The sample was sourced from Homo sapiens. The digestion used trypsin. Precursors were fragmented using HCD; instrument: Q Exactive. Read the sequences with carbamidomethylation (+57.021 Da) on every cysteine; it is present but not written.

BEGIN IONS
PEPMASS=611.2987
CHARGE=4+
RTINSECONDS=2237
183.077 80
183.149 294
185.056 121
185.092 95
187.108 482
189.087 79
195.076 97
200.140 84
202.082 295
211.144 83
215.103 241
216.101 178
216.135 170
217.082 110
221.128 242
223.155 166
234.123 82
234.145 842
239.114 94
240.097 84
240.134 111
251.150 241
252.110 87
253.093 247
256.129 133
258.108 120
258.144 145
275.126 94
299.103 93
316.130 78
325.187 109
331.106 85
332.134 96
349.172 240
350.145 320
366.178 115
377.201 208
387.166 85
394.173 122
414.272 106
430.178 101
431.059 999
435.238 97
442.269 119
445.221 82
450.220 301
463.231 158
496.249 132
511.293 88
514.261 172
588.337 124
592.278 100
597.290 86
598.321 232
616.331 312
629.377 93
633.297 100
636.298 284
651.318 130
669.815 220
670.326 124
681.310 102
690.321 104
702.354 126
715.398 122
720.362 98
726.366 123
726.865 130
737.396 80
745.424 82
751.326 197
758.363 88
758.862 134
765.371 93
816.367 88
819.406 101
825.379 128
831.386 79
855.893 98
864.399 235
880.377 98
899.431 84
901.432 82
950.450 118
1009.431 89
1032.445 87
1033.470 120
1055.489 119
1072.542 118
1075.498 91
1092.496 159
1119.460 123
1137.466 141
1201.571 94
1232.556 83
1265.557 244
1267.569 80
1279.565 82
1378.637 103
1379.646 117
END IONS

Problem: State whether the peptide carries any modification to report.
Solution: None.

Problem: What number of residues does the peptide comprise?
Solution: 21 residues long.

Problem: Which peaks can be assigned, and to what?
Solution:
| m/z | ion |
|---|---|
| 234.145 | y2 +SK |
| 349.172 | y3 +D |
| 450.220 | y4 +T |
| 636.298 | y5 +W |
| 751.326 | y6 +D |
| 880.377 | y7 +E |
| 1137.466 | y9 +EQ |
| 1265.557 | y10 +K |
| 1378.637 | y11 +L |
| 758.363 | y12++ +H |
| 864.399 | y14++ +PD |
| 442.269 | b4 |
| 616.331 | b6 +SS |
| 715.398 | b7 +V |
| 216.135 | y2-H2O |
| 1119.460 | y9-H2O |
| 681.310 | y11-NH3++ |
| 855.893 | y14-NH3++ |
| 211.144 | b2-NH3 |
| 325.187 | b3-H2O |
| 511.293 | b5-H2O |
| 598.321 | b6-H2O |
| 414.272 | a4 |
| 588.337 | a6 |
| 350.145 | PDH internal |
| 366.178 | DHL internal |
| 463.231 | PDHL internal |
| 758.862 | y12++ M+1 |
| 1379.646 | y11 M+1 |

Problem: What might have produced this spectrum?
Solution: KVDVSSVPDHLKEQEDWTDSK, 0.99

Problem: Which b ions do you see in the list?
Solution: b4, b6 and b7.

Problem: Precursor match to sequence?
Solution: Calculation gives m/z 611.3000, hence an error of -2.2 ppm.

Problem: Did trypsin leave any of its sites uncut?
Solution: 2 (after K1 and K12).